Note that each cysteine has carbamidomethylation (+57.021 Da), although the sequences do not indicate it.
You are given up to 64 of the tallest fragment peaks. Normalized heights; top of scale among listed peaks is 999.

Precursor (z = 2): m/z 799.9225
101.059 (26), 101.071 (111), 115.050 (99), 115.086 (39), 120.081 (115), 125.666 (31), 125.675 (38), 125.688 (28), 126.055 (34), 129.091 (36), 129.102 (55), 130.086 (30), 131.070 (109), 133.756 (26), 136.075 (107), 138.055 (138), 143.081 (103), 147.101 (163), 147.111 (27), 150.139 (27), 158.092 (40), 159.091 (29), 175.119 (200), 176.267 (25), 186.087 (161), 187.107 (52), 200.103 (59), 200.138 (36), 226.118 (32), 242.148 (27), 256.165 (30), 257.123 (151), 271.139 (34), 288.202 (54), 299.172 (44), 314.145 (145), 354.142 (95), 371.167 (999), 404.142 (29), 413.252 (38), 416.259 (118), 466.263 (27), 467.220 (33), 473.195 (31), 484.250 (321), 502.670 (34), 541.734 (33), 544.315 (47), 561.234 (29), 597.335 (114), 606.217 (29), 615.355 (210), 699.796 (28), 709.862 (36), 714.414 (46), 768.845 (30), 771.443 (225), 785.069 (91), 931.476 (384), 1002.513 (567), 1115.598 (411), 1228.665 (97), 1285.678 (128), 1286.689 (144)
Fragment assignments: {"imm Q": 101.071, "b1": 115.050, "a2": 158.092, "y1": 175.119, "b2": 186.087, "int. AQ": 200.103, "int. GAL": 242.148, "int. AQG": 257.123, "y2": 288.202, "int. QGL": 299.172, "b3": 314.145, "b4-NH3": 354.142, "b4": 371.167, "y4": 416.259, "b5-NH3": 467.220, "b5": 484.250, "y5": 544.315, "b6": 597.335, "y6": 615.355, "y8": 771.443, "y9": 931.476, "y10": 1002.513, "y11": 1115.598}
ID: [+43.0058]-AAQGLLACGVAQGALR - probable
Modifications: carbamylation on the N-terminus; Calculated monoisotopic mass: 1597.8359 Da; Mass error: -3.4 ppm; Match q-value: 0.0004; From protein: Peptidoglycan recognition protein 1 (PGLYRP1, O75594); Location: 147-162; Taxon: Homo sapiens; Measured neutral mass: 1597.830 Da; Residues the ladder does not order: G9-V10, G13-A14

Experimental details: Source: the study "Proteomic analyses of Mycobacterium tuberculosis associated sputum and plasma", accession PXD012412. Species listed for the study: Mycobacterium tuberculosis and Homo sapiens. Proteins digested by filter-aided sample preparation (FASP) with trypsin; shotgun LC-MS/MS on an Ultimate 3000 nano-LC coupled to a Q Exactive mass spectrometer, data-dependent acquisition. Sample conditions: extract: FASP tryptic digest. Enzyme: trypsin. Acquired on Q Exactive with HCD.